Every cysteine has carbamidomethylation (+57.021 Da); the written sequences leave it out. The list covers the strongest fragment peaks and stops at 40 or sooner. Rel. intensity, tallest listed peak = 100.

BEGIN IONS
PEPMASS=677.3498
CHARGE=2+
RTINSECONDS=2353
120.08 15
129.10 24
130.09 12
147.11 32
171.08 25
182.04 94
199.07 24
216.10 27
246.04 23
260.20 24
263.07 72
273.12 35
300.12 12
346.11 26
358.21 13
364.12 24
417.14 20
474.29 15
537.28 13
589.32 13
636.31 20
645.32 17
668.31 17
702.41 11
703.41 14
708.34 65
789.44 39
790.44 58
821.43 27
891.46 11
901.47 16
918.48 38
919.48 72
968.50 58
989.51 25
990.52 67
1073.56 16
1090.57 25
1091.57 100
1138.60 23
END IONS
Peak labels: y4 (537.28) | y7 (708.34) | y8 (821.43) | y9 (968.50) | y11 (1138.60) | b2 (216.10) | b3 (273.12) | b2-NH3 (199.07) | imm(F) (120.08)
Peptide: SQGIFIGGGNTFR (prob. 0.99)
Modifications: none
Theoretical neutral mass: 1352.6837 Da
Error: +1.0 ppm
Matched intensity: 23%
Bonds covered: 6 of 12
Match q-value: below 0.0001
Precursor neutral mass: 1352.685 Da
Order not fixed by the main ion series: S1-Q2, N10-R13
Likely interfering peptide: DM(ox)TAESLDDVLK (2+), giving y1 (147.11) | y2 (260.20) | b2 (263.07) | b3 (364.12) | y4 (474.29) | y5 (589.32) | y7 (789.44) | y8 (918.48) | y9 (989.51) | y10 (1090.57)

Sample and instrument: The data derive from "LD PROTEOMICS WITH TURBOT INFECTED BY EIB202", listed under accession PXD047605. Material from Scophthalmus maximus was analysed. Conditions of this sample: material: liver lipid droplets; time: 48 hours post-injection; treatment: PBS injection (control). The peptides come from proteins digested with trypsin. Acquisition: HCD on Q Exactive HF.